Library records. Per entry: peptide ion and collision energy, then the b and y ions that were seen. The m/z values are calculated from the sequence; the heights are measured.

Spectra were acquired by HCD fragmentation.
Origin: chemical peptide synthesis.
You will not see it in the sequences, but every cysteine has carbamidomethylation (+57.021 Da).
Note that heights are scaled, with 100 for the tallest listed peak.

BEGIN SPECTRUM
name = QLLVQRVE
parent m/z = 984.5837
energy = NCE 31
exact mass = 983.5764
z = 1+
n	Product m/z	int (%)	annotation
1	148.060	10	y1
2	242.150	50	b2
3	355.234	65	b3
4	403.230	15	y3
5	454.302	39	b4
6	738.462	100	b6
7	837.531	74	b7
END SPECTRUM

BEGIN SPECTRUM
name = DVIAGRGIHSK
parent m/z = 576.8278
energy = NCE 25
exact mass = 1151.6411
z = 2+
n	Product m/z	int (%)	annotation
1	147.113	17	y1
2	215.103	52	b2
3	234.145	100	y2
4	328.187	27	b3
5	371.204	38	y3
6	377.720	5	y7++
7	399.224	8	b4
8	413.238	24	y8++
9	460.259	52	b9++
10	469.780	100	y9++
11	484.288	2	y4
12	503.775	88	b10++
13	519.314	100	y10++
14	541.309	6	y5
15	612.346	8	b6
16	669.368	2	b7
17	754.432	25	y7
18	782.452	41	b8
19	825.469	46	y8
20	919.511	63	b9
21	938.553	20	y9
22	1006.543	15	b10
END SPECTRUM

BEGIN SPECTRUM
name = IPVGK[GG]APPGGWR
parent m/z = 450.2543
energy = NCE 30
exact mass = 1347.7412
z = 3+
n	Product m/z	int (%)	annotation
1	175.119	6	y1
2	211.144	8	b2
3	286.651	13	y5++
4	310.213	2	b3
5	335.177	50	y6++
6	340.708	4	b6++
7	361.198	1	y2
8	367.234	3	b4
9	389.235	6	b7++
10	418.220	4	y3
11	437.761	1	b8++
12	475.241	27	y4
13	491.764	2	y8++
14	520.275	2	y9++
15	569.809	2	y10++
16	572.294	100	y5
17	609.372	3	b5
18	618.336	11	y11++
19	669.347	45	y6
20	680.409	14	b6
21	740.384	12	y7
22	1039.543	6	y9
END SPECTRUM

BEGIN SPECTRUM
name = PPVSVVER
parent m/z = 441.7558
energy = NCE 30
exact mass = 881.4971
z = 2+
n	Product m/z	int (%)	annotation
1	175.119	13	y1
2	195.113	4	b2
3	294.181	4	b3
4	304.162	2	y2
5	381.213	2	b4
6	393.229	70	y7++
7	403.230	6	y3
8	480.282	2	b5
9	502.298	8	y4
10	579.350	2	b6
11	589.330	79	y5
12	688.399	39	y6
13	708.393	2	b7
14	785.452	100	y7
END SPECTRUM

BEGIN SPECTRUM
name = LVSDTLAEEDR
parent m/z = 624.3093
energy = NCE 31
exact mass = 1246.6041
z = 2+
n	Product m/z	int (%)	annotation
1	175.119	13	y1
2	213.160	33	b2
3	290.146	7	y2
4	300.192	5	b3
5	415.219	5	b4
6	417.204	4	y7++
7	419.188	6	y3
8	516.266	2	b5
9	548.231	11	y4
10	567.767	2	y10++
11	619.268	35	y5
12	732.352	21	y6
13	833.400	34	y7
14	948.427	18	y8
15	1035.459	100	y9
16	1134.527	7	y10
END SPECTRUM